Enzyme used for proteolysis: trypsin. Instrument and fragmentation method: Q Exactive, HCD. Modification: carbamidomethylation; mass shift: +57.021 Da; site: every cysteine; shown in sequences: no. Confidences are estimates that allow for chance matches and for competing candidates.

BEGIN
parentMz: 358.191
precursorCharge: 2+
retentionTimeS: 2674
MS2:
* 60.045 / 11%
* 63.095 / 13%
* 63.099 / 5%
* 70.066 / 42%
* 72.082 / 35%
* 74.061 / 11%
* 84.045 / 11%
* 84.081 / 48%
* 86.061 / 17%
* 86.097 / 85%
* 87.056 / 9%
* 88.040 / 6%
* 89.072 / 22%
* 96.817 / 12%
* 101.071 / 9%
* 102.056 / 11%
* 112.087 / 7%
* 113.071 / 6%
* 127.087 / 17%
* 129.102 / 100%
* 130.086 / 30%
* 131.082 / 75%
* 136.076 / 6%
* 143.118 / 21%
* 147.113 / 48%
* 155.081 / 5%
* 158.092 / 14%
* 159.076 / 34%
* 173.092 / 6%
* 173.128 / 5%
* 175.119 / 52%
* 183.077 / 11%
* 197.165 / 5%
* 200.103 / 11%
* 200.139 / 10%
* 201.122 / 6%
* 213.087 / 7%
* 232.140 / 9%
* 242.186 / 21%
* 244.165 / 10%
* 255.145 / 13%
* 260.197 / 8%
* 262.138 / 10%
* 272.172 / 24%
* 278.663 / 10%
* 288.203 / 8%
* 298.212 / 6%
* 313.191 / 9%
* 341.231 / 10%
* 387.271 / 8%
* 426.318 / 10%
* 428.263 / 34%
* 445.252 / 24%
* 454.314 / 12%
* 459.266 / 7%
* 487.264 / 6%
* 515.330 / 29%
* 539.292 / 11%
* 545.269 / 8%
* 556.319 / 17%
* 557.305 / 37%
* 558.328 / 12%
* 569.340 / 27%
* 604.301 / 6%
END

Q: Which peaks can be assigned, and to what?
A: y1 = 175.119, y2 = 272.172, y4 = 428.263, y5 = 557.305, b2 = 159.076, y1-NH3 = 158.092, y2-NH3 = 255.145, y5-H2O = 539.292, a1 = 60.045, a2 = 131.082, imm. P = 70.066, imm. V = 72.082, imm. E-H2O = 84.045, imm. E = 102.056, imm. R-NH3 = 112.087

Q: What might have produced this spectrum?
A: SAEGVPR
Probability correct: 0.95

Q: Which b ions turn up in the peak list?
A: b2.